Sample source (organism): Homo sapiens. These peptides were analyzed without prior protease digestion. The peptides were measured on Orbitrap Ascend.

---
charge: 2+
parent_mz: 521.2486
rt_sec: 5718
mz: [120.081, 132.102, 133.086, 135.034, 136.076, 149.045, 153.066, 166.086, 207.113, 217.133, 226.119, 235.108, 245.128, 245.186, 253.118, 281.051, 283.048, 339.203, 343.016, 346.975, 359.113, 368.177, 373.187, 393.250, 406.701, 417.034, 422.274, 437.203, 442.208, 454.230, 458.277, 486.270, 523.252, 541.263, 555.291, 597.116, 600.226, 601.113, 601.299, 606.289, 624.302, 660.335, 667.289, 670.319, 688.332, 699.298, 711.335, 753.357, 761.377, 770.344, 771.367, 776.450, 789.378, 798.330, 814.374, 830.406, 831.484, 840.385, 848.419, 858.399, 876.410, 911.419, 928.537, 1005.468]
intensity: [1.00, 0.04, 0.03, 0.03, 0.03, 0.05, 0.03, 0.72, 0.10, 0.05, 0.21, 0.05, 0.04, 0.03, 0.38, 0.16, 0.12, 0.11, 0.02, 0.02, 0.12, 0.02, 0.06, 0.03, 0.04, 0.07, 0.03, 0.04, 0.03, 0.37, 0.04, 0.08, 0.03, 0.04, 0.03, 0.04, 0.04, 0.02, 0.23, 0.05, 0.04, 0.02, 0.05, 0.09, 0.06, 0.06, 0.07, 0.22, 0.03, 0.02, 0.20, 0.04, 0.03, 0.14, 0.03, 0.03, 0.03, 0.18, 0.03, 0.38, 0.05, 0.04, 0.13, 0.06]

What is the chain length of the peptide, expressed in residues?
The peptide has 9 residues.

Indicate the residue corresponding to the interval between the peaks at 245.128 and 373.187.
Taking the difference yields 128.059, in agreement with glutamine (Q), residue mass 128.059.

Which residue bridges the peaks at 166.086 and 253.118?
Subtraction gives 87.032, which matches the residue mass of serine (S) (87.032).

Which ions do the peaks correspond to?
y1 at 166.086, y2 at 253.118, b2 at 245.128, b3 at 373.187, b4 at 486.270, b5 at 601.299, b6 at 688.332, b7 at 789.378, b8 at 876.410, y2-H2O at 235.108, b6-H2O at 670.319, b7-H2O at 771.367, b8-H2O at 858.399, a2 at 217.133, a4 at 458.277, a6 at 660.335, a8 at 848.419, int(PQ) at 226.119, int(PQL) at 339.203, int(PQLD) at 454.230, int(PQLDS) at 541.263, Imm-F at 120.081

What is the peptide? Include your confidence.
FPQLDSTSF [0.98]

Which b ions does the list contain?
b2, b3, b4, b5, b6, b7 and b8.

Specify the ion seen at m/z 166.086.
The ion observed at m/z 166.086 is y1. It represents the last residue (F), charge 1+.

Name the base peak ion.
The peak at m/z 120.081 comes from Imm-F, that is, the immonium ion of phenylalanine.